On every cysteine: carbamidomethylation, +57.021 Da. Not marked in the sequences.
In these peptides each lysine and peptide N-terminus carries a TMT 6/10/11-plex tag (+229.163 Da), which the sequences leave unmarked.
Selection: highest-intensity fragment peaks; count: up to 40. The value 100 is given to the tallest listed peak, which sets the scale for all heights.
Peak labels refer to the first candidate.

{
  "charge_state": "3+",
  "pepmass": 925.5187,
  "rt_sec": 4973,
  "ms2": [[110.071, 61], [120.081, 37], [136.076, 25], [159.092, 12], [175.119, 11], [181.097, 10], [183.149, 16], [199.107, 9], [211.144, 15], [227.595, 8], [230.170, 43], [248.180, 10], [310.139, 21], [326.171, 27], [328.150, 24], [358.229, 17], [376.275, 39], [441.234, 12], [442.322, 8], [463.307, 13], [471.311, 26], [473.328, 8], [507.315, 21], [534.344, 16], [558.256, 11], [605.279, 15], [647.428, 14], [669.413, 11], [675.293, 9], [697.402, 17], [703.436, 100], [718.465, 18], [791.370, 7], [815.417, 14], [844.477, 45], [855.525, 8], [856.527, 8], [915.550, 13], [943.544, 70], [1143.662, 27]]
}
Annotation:
| m/z | ion |
|---|---|
| 376.28 | y1 +K |
| 507.32 | y2 +M |
| 703.44 | y4 +PV |
| 1143.66 | y8 |
| 358.23 | b1 +Q |
| 471.31 | b2 +L |
| 697.40 | b4 +PE |
| 844.48 | b5 +F |
| 943.54 | b6 +V |
| 669.41 | a4 |
| 915.55 | a6 |
| 181.10 | PT-H2O internal |
| 183.15 | LP-CO internal |
| 199.11 | PT internal |
| 211.14 | LP internal |
| 310.14 | PTE-H2O internal |
| 326.17 | PLD internal |
| 328.15 | PTE internal |
| 441.23 | IPTE internal |
| 120.08 | immonium F |
| 136.08 | immonium Y |
| 230.17 | tag ion |
Candidate peptides:
* QLPEFVPLDYSIPTEIPVMK, 90%
Modified residues: only the fixed ones
Precursor error: -1.4 ppm
Bond coverage: 9 of 19
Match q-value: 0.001
Species: Mus musculus
Measured neutral mass: 2773.534 Da
Residues whose order the peaks leave open: P3-E4, P7-I12, P13-I16, P17-V18

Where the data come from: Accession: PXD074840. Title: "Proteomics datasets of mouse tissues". Origin (species): Mus musculus. Experimental condition: strain: C57BL/6N; sex: male and female mixed in TMT set. Proteolysis was carried out with trypsin. Data were collected with HCD fragmentation on Orbitrap Exploris 240.